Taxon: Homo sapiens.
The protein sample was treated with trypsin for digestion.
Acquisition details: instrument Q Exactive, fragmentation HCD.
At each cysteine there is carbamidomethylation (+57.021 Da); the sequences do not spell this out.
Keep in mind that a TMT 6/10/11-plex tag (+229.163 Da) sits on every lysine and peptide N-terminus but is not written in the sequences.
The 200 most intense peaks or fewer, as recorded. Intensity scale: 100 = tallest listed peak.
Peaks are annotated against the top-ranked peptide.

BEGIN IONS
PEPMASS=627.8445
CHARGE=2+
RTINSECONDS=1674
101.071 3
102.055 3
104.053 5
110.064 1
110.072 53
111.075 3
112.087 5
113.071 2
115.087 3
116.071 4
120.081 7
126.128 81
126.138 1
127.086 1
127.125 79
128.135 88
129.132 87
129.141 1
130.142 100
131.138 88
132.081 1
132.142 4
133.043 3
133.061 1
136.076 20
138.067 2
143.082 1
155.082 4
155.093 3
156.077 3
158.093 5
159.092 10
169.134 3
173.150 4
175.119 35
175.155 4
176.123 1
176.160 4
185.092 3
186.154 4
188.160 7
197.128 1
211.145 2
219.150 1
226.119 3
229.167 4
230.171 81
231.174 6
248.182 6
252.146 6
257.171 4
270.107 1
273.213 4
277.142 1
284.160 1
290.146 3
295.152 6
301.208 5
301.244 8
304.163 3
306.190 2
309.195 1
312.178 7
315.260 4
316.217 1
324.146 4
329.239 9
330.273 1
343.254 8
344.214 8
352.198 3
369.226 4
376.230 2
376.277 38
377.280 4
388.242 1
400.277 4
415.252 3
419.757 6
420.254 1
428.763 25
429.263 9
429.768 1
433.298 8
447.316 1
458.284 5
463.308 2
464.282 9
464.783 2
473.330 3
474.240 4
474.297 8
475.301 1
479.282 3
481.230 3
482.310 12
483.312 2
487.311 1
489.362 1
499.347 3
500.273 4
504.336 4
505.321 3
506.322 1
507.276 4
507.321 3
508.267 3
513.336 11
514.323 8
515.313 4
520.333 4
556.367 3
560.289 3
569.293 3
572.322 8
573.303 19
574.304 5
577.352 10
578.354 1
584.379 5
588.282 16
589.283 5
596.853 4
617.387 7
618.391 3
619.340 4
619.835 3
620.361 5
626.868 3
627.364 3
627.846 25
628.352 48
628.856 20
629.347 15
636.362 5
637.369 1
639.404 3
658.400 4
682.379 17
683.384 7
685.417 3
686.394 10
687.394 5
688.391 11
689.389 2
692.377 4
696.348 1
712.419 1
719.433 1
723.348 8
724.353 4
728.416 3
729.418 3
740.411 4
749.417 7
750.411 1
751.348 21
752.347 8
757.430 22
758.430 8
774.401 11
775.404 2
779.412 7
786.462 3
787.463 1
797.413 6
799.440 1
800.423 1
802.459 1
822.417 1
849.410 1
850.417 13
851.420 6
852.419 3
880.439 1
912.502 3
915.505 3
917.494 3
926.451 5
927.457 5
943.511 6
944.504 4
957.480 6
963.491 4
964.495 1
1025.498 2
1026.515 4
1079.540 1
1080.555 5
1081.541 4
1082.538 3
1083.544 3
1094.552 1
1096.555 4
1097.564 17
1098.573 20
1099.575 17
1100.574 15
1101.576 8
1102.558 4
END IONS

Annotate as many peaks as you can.
175.119 is y1 | 312.178 is y2 | 569.293 is y4 | 682.379 is y5 | 797.413 is y6 | 926.451 is y7 | 329.239 is b1 | 458.284 is b2 | 573.303 is b3 | 686.394 is b4 | 757.430 is b5 | 943.511 is b6 | 158.093 is y1-NH3 | 295.152 is y2-NH3 | 481.230 is y3-NH3 | 301.244 is a1 | 658.400 is a4 | 627.846 is parent^2 | 508.267 is LAWH internal | 102.055 is immonium E | 110.072 is immonium H | 112.087 is immonium R-NH3 | 159.092 is immonium W | 230.171 is cleaved tag | 126.128 is reporter | 127.125 is reporter | 128.135 is reporter | 129.132 is reporter | 129.141 is reporter | 130.142 is reporter | 131.138 is reporter | 111.075 is immonium H+i | 132.142 is reporter+i | 176.123 is y1+i | 231.174 is cleaved tag+i | 574.304 is b3+i | 683.384 is y5+i | 687.394 is b4+i | 758.430 is b5+i | 927.457 is y7+i

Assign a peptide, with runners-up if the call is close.
VEDLAWHR
Probability correct: 0.99

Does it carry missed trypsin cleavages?
No missed cleavages.

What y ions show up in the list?
y1, y2, y4, y5, y6 and y7.

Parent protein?
LIM and cysteine-rich domains protein 1 (LMCD1, Q9NZU5), residues 323 to 330.

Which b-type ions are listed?
b1, b2, b3, b4, b5 and b6.